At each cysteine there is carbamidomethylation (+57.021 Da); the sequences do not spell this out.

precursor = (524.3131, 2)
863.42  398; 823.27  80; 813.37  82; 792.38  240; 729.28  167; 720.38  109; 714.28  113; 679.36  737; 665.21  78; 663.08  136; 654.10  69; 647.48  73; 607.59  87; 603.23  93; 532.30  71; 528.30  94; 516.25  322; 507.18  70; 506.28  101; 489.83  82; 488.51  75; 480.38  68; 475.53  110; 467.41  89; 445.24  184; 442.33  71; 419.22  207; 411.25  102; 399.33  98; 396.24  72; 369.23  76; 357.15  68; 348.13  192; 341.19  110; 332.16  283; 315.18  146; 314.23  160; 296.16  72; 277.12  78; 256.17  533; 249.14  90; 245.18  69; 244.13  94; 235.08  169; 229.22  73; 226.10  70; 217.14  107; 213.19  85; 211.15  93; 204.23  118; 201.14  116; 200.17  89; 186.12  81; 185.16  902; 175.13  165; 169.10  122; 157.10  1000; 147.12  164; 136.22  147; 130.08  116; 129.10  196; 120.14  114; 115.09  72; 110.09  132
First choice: ALAIYAIQGK
Confidence: almost certain, 99%
PTMs: none
Elemental formula: C49H82N12O13
Matched intensity: 54%
Cleavages seen: 8 of 9
Protein: Uncharacterized protein (SPN3US_0247, G5DEZ0)
Location: 22-31
Observed mass: 1046.612 Da
Identified fragments:
y1-H2O: 129.10
y1: 147.12
a2: 157.10
b2: 185.16
y2: 204.23
b3: 256.17
y3-H2O: 314.23
y3: 332.16
a4: 341.19
b4: 369.23
y4: 445.24
y5: 516.25
b5: 532.30
b6: 603.23
y6: 679.36
y7: 792.38
y8: 863.42

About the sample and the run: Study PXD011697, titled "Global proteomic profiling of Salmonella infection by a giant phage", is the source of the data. Sample origin: Salmonella phage SPN3US. Conditions of this sample: material: cells; medium: M9CA medium with glucose. Enzyme used for proteolysis: trypsin. Spectra from Orbitrap Fusion Lumos. Fragments were measured at unit resolution, so match them within 0.5 m/z.